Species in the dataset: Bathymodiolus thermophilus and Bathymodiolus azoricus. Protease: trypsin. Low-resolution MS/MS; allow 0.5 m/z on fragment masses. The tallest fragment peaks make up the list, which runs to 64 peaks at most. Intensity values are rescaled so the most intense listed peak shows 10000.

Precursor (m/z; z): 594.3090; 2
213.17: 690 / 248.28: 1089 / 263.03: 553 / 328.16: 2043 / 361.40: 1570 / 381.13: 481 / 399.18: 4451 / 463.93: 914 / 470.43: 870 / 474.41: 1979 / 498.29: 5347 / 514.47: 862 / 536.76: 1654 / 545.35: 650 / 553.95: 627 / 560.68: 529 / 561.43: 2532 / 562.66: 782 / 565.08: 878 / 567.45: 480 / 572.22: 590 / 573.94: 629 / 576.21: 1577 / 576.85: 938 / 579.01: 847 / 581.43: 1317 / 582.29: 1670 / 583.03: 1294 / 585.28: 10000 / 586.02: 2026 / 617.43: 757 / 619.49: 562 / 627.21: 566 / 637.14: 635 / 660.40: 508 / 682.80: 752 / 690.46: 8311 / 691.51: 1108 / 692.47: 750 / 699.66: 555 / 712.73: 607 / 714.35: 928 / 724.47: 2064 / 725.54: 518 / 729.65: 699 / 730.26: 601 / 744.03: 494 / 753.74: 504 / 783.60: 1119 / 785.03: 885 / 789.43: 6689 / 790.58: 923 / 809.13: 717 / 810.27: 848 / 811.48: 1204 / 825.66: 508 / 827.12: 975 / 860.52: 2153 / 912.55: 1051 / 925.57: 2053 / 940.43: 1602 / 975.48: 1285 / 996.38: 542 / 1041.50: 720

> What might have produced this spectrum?
DPDAVTDILTK (near certain)

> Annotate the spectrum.
mz,ion
213.17,b2
248.28,y2
328.16,b3
361.40,y3
381.13,b4-H2O
399.18,b4
474.41,y4
498.29,b5
536.76,y10^2+
585.28,precursor-H2O^2+
690.46,y6
691.51,y6 M+1
714.35,b7
789.43,y7
790.58,y7 M+1
860.52,y8
912.55,a9
940.43,b9
975.48,y9
1041.50,b10

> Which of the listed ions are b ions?
b2, b3, b4, b5, b7, b9 and b10.